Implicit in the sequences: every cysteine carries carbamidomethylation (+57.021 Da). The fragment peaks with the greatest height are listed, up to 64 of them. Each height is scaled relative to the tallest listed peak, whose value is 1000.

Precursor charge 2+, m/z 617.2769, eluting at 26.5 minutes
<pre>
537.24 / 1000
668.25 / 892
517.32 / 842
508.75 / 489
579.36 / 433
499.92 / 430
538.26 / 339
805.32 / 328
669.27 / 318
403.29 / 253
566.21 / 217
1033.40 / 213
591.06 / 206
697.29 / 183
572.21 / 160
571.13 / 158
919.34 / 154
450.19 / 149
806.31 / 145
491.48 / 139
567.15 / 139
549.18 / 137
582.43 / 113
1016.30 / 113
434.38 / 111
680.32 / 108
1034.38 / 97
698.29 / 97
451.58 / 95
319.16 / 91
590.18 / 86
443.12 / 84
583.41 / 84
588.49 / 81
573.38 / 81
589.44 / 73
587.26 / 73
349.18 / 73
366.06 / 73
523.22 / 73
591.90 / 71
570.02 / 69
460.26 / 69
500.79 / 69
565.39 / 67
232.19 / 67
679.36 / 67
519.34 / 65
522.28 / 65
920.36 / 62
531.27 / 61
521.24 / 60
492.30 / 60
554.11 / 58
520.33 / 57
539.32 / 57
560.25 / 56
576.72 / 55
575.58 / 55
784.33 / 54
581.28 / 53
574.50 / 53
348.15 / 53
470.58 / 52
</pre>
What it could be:
1. SINNHMSMSGR (near certain)
Mods: none; Molecular formula: C47H80N18O17S2; Calculated monoisotopic mass: 1232.5390 Da; Precursor error: +0.2 ppm; Intensity explained: 58%; Bonds covered: 8 of 10; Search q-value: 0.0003; Order taken from the database: S1-I2, G10-R11
Assigned peaks:
232.19	y2
319.16	y3
403.29	y7²⁺
450.19	y4
460.26	y8²⁺
517.32	y9²⁺
519.34	y5-H2O
537.24	y5
538.26	y5+i
549.18	b5-NH3
566.21	b5
668.25	y6
669.27	y6+i
679.36	b6-H2O
680.32	b6-NH3
697.29	b6
698.29	b6+i
784.33	b7
805.32	y7
806.31	y7+i
919.34	y8
920.36	y8+i
1016.30	y9-NH3
1033.40	y9
1034.38	y9+i

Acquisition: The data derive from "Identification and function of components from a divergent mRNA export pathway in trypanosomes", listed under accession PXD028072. Sample: Trypanosoma cruzi Dm28c. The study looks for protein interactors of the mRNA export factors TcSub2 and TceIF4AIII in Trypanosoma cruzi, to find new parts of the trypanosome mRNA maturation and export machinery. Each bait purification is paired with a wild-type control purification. Sample conditions: strain: Dm28c; treatment: pull-down bait TcSub2. Peptides were produced with trypsin as the protease. What were the spectra measured on? LTQ Orbitrap XL ETD. Low-resolution MS/MS; allow 0.5 m/z on fragment masses.